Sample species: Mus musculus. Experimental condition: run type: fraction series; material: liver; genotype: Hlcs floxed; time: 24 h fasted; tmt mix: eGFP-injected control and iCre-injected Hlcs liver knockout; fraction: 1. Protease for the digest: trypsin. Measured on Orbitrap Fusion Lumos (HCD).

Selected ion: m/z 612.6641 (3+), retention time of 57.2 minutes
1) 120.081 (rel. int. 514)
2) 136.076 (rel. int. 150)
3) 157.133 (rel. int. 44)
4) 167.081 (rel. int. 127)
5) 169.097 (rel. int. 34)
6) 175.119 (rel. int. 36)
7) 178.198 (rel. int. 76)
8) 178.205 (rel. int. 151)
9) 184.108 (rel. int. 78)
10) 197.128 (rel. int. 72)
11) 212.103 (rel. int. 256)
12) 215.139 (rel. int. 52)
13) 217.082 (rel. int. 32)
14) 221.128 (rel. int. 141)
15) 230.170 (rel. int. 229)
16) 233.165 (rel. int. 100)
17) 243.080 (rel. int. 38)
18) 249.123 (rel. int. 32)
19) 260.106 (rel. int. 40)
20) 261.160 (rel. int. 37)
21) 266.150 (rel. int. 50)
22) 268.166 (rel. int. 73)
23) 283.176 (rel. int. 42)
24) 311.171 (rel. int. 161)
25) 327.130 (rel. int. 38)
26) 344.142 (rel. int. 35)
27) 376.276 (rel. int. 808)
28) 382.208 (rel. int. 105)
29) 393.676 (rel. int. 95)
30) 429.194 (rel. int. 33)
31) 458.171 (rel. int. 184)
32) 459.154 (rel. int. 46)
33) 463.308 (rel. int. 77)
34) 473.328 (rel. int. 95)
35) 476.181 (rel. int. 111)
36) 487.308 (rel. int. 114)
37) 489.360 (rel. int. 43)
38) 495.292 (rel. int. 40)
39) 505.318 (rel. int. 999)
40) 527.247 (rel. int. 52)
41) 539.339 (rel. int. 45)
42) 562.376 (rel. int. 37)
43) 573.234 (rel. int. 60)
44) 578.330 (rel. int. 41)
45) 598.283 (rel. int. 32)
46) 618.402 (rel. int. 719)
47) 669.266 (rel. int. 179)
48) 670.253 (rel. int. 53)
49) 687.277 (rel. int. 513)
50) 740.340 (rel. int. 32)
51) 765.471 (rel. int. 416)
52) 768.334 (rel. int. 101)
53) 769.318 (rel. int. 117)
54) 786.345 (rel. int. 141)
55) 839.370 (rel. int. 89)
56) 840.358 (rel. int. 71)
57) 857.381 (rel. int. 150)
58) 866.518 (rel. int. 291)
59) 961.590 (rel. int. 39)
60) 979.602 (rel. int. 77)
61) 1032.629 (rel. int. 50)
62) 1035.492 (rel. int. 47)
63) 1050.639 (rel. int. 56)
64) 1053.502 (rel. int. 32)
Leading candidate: QMTDPNVALTFLEK[+229.1629]
Confidence: 0.99
PTMs: a TMT 6/10/11-plex tag on K14; Formula: C79[13C]4H135N18[15N]O25S; Calculated mass: 1834.9702 Da; Backbone bonds with an ion: 11 of 13; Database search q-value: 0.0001; Protein match: 26S proteasome non-ATPase regulatory subunit 13 (Psmd13, Q9WVJ2); Location: 86-99; Taxon: Mus musculus; Residues whose order the peaks leave open: Q1-M2, T3-D4
Explained peaks: {"120.081": "F immonium", "184.108": "internal PN-CO", "197.128": "internal LT-H2O", "212.103": "internal PN", "215.139": "internal LT", "217.082": "internal TD", "221.128": "internal TF-CO", "230.170": "whole tag", "233.165": "internal FL-CO", "243.080": "b2-NH3", "249.123": "internal TF", "260.106": "b2", "261.160": "internal FL", "311.171": "internal PNV", "327.130": "internal DPN", "376.276": "y1", "382.208": "internal PNVA", "458.171": "b4-H2O", "459.154": "b4-NH3", "476.181": "b4", "487.308": "y2-H2O", "495.292": "internal PNVAL", "505.318": "y2", "573.234": "b5", "618.402": "y3", "669.266": "b6-H2O", "670.253": "b6-NH3", "687.277": "b6", "765.471": "y4", "768.334": "b7-H2O", "769.318": "b7-NH3", "786.345": "b7", "839.370": "b8-H2O", "840.358": "b8-NH3", "857.381": "b8", "866.518": "y5", "961.590": "y6-H2O", "979.602": "y6", "1032.629": "y7-H2O", "1050.639": "y7", "1053.502": "b10-H2O"}